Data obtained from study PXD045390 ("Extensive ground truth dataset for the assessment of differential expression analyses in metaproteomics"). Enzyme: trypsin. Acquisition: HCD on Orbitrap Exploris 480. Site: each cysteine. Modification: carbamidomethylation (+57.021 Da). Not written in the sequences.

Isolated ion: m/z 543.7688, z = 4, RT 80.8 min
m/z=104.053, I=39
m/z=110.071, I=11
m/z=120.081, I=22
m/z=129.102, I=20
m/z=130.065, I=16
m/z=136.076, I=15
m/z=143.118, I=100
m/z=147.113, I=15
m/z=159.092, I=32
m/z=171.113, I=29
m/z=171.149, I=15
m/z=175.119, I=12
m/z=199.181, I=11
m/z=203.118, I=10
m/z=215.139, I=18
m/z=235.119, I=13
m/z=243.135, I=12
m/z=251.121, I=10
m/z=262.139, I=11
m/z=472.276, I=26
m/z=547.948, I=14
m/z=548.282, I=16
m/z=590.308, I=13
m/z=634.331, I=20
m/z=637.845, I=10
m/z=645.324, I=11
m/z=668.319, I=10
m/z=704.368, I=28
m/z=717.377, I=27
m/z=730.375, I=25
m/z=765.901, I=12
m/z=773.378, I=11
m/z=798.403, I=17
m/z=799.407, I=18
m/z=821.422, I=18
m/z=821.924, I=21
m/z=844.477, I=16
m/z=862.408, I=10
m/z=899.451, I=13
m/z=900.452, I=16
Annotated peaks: imm(M) (104.053), imm(H) (110.071), imm(Y) (136.076), a2 (143.118), b2 (171.113), y1 (175.119), y14^3 (547.948), y14^3 isotope (548.282), y10^2 (590.308), y12^2 (704.368), y14^2 (821.422), y14^2 isotope (821.924)
Peptide candidates: {"GLMNDPHLDGSYRIEEGLR": "90%"}
Mods: none; Calculated mass: 2171.0430 Da; Precursor mass error: +1.4 ppm; Bond coverage: 5 of 18; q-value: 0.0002; Observed mass: 2171.046 Da